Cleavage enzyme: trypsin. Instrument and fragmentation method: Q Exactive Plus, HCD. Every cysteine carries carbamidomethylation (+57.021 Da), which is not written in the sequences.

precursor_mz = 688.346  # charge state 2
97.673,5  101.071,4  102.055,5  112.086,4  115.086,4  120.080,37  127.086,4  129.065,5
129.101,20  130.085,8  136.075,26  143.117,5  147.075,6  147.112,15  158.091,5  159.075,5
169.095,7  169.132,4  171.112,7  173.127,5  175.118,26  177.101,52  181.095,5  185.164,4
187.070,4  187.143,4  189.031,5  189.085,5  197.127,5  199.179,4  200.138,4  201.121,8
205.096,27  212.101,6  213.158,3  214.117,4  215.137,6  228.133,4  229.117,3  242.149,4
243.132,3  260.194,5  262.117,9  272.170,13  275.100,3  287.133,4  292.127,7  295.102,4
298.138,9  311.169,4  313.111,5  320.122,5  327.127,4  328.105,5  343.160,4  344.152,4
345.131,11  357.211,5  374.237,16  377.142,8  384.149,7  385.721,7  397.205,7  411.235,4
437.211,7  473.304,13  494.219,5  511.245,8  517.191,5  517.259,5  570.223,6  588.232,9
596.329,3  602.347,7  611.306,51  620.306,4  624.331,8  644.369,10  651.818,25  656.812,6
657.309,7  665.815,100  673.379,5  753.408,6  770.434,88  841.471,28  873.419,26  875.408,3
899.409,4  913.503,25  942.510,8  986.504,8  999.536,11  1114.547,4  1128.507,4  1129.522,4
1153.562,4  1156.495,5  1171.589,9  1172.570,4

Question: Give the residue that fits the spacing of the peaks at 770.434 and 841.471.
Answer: A gap of 71.037 fits alanine (A), residue mass 71.037.

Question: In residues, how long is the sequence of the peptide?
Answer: 14 amino acid residues.

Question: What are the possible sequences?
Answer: GFGDGTAPAEVNLK - near certain, 99%

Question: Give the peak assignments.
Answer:
mz,ion
147.112,y1
260.194,y2
374.237,y3
473.304,y4
602.347,y5
673.379,y6
770.434,y7
385.721,y7 2+
841.471,y8
942.510,y9
999.536,y10
1171.589,y12
205.096,b2
262.117,b3
377.142,b4
129.101,y1-H2O
130.085,y1-NH3
357.211,y3-NH3
753.408,y7-NH3
588.232,b7-H2O
177.101,a2
298.138,internal PAE
320.122,internal FGD
343.160,internal EVN
397.205,internal PAEV
511.245,internal PAEVN
624.331,internal PAEVNL
102.055,E immonium
120.080,F immonium

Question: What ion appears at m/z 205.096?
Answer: Identity of m/z 205.096: b2 - the first 2 residues (GF), charge 1+.

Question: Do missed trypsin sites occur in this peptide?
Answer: None.

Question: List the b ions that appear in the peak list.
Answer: b2, b3 and b4.

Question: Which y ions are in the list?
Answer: y1, y2, y3, y4, y5, y6, y7, y8, y9, y10 and y12.